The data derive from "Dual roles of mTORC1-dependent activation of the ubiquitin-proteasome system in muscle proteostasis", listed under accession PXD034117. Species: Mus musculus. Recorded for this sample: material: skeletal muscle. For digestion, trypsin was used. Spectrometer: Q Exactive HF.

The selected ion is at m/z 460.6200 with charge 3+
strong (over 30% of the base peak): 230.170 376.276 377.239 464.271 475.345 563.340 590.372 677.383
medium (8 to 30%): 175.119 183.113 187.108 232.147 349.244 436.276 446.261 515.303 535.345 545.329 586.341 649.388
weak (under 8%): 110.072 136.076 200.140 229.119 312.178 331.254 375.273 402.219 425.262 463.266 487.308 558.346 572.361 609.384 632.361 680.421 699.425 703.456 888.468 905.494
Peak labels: y1 (376.276), y2 (475.345), y3 (590.372), y4 (703.456), b1 (377.239), b2 (464.271), b3 (563.340), b4 (677.383), b6 (905.494), y3-18 (572.361), b2-18 (446.261), b3-18 (545.329), b6-17 (888.468), a1 (349.244), a2 (436.276), a3 (535.345), a4 (649.388), SV internal (187.108), LD internal (229.119), intact tag (230.170)
Possible peptides:
- [TMT6plex]-FSVNLDVK[TMT6plex]: 90%
Molecular formula: C58[13C]8H108N12[15N]2O17; Monoisotopic mass: 1378.8226 Da; Bonds covered: 7 of 7; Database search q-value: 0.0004; Protein match: Alpha-crystallin B chain (Cryab, P23927); Residues: 75-82; Species: Mus musculus; Residues whose order the peaks leave open: none